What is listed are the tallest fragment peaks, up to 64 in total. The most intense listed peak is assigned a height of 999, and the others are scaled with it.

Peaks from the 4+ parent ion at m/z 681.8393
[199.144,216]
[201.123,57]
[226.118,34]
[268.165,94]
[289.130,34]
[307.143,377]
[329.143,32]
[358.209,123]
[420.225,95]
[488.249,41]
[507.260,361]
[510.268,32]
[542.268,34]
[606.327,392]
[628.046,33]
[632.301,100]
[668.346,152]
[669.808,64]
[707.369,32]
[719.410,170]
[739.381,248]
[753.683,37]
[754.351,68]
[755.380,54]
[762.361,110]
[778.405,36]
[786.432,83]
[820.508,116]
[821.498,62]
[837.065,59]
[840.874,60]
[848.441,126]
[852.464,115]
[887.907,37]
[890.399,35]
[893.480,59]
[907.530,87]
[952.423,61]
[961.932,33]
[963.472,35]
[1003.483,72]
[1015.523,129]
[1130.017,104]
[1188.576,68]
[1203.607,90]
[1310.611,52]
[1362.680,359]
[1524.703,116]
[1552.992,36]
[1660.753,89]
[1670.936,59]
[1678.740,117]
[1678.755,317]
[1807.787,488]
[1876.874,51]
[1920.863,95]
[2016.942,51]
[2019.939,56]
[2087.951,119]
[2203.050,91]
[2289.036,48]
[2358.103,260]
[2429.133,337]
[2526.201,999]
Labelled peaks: none made
Call: none found

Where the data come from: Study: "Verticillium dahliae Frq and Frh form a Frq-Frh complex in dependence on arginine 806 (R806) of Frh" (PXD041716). Sample from Verticillium dahliae JR2. Sample details: strain: JR2; material: mycelium; medium: simulated xylem medium; time: 2 days; extract: GFP pull-down eluate. Protease for the digest: trypsin. The instrument used was Q Exactive HF. These are deconvoluted peaks, so an ion of higher charge, the precursor included, can appear at its 1+ m/z.